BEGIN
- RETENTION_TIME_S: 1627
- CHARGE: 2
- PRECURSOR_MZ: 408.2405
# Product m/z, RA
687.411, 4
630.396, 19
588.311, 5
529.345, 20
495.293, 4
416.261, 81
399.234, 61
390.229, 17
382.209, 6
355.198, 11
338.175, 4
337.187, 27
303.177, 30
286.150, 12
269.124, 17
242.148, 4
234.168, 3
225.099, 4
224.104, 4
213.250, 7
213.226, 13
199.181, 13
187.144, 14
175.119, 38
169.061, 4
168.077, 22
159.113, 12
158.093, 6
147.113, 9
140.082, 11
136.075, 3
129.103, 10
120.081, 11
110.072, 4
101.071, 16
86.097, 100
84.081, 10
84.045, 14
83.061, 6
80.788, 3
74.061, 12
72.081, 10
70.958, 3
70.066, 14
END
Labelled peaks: 175.119 -> y1 +R | 303.177 -> y2 +Q | 416.261 -> y3 +L | 529.345 -> y4 +I | 630.396 -> y5 +T | 687.411 -> y6 +G | 286.150 -> y2-NH3 | 168.077 -> b2-H2O | 169.061 -> b2-NH3 | 269.124 -> b3-H2O | 382.209 -> b4-H2O | 495.293 -> b5-H2O | 101.071 -> a1 | 158.093 -> a2 | 399.234 -> p-H2O^2 | 242.148 -> int(LQ) | 74.061 -> imm T | 84.045 -> imm Q-NH3 | 86.097 -> imm L/I
Putative IDs:
1) QGTILQR	99%
PTMs: none; Formula: C34H62N12O11; Bonds covered: 6 of 6; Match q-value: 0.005; Observed mass: 814.466 Da

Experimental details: The sample was obtained from Dreissena polymorpha. Digestion enzyme: trypsin. The spectra were recorded on Q Exactive HF.